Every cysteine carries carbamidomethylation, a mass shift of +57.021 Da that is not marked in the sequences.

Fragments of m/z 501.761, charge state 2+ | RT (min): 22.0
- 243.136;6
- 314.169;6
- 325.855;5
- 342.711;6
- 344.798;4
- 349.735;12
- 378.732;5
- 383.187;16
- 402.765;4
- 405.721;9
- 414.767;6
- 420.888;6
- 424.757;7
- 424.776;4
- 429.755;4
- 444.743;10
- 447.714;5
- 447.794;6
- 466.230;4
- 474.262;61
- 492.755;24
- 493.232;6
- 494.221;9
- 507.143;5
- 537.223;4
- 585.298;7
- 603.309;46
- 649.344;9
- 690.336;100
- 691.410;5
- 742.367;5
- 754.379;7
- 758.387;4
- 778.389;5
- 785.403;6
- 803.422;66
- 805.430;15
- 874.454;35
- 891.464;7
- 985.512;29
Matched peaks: 383.187 b4-17 | 474.262 y4 | 492.755 p-18(2+) | 585.298 y5-18 | 603.309 y5 | 690.336 y6 | 785.403 y7-18 | 803.422 y7 | 874.454 y8
Peptide: QALSEIEGR - 0.99
PTMs: none
Molecular formula: C41H71N13O16
Explained intensity: 62%
Protein: Syntaxin-3 (STX3, A0AAA9TUV7)
Order not shown by the fragments: I6-R9

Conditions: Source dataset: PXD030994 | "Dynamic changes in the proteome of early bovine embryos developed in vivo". Derived from Bos taurus. Enzymatic digestion was performed using trypsin. Acquisition instrument: timsTOF Pro.